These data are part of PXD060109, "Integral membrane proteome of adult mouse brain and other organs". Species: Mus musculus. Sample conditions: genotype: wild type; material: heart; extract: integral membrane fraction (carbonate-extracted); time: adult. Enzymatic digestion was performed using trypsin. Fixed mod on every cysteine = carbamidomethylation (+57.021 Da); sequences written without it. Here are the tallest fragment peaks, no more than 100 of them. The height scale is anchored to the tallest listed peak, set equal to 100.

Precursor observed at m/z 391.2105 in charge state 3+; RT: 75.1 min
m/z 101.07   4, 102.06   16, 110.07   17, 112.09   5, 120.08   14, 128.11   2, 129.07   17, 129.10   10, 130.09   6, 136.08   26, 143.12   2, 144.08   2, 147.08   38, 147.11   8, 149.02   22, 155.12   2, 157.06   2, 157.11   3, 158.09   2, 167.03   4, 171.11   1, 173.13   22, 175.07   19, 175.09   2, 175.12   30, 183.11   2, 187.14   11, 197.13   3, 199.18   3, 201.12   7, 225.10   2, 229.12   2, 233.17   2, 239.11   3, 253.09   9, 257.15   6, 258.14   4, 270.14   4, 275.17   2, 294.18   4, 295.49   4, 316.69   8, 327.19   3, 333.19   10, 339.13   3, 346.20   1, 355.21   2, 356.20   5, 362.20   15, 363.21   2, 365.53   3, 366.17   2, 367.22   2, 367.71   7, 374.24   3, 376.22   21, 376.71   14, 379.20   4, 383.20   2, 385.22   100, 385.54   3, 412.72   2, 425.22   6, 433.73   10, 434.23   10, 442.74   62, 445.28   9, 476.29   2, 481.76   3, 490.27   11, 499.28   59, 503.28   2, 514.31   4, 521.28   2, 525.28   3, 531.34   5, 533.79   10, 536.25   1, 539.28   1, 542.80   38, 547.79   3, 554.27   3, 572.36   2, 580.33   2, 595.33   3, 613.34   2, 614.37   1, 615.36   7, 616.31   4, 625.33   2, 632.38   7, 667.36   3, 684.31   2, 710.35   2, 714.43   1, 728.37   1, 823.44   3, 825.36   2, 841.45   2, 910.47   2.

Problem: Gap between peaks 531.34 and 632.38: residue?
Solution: The match is threonine (T): gap 101.04, residue mass 101.05.

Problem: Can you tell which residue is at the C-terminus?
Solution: That is arginine (R).

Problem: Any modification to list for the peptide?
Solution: Modifications to report: none.

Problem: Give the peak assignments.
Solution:
175.12  y1 +R
531.34  y4 +SIR
632.38  y5 +T
316.69  y5++
385.22  y6++ +H
442.74  y7++ +D
295.49  y7+++
499.28  y8++ +L
333.19  y8+++
542.80  y9++ +S
362.20  y9+++
175.07  b2 +SS
157.11  y1-H2O
158.09  y1-NH3
514.31  y4-NH3
614.37  y5-H2O
615.36  y5-NH3
376.22  y6-H2O++
376.71  y6-NH3++
433.73  y7-H2O++
434.23  y7-NH3++
490.27  y8-H2O++
533.79  y9-H2O++
157.06  b2-H2O
270.14  b3-H2O
147.08  a2
173.13  internal SL-CO
183.11  internal SL-H2O
201.12  internal SL
225.10  internal DH-CO
229.12  internal LD
239.11  internal HT
253.09  internal DH
366.17  internal LDH
110.07  immonium H
112.09  immonium R-NH3

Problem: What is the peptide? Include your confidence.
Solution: SSLDHTSIRR (almost certain)